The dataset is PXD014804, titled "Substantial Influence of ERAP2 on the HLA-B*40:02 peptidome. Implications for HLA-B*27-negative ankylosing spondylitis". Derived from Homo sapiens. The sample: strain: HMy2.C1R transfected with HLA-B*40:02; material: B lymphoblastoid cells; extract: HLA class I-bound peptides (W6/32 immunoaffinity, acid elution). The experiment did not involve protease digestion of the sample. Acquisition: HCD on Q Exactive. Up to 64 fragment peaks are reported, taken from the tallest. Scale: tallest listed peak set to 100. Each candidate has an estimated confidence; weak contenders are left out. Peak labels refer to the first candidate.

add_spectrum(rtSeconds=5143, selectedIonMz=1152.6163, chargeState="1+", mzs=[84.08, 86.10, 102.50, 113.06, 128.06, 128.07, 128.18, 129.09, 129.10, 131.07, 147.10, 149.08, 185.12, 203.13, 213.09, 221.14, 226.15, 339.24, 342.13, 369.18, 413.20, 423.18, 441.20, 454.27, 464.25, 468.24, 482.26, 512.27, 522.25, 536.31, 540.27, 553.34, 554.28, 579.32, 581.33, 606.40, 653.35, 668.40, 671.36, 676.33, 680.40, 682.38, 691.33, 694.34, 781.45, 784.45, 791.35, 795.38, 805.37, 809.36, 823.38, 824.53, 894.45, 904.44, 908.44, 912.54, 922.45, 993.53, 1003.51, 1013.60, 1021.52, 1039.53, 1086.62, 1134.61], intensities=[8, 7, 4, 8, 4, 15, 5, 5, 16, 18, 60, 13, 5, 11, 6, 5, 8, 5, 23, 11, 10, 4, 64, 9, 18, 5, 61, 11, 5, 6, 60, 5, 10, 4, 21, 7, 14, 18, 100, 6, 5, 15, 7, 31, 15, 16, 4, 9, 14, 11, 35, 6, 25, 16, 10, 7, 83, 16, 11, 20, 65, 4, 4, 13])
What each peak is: 671.36 [y6], 784.45 [y7 +L], 912.54 [y8 +K], 369.18 [b3 +[Gln->pyro-Glu]-QEK], 482.26 [b4 +L], 579.32 [b5 +P], 694.34 [b6 +D], 823.38 [b7 +E], 922.45 [b8 +V], 1021.52 [b9 +V], 653.35 [y6-H2O], 676.33 [b6-H2O], 805.37 [b7-H2O], 904.44 [b8-H2O], 1003.51 [b9-H2O], 213.09 [a2], 454.27 [a4], 894.45 [a8], 993.53 [a9], 1134.61 [precursor-H2O], 339.24 [int(KLP)], 342.13 [int(PDE)], 441.20 [int(PDEV)], 540.27 [int(PDEVV)], 84.08 [Imm-K-NH3], 86.10 [Imm-L/I]
Proposed sequence: [Gln->pyro-Glu]-QEKLPDEVVL
Probability correct: 99%
Molecular formula: C52H85N11O18 | Theoretical neutral mass: 1151.6074 Da | Error: +1.4 ppm | Explained intensity: 64% | Bond coverage: 8 of 9 | Neutral mass: 1151.609 Da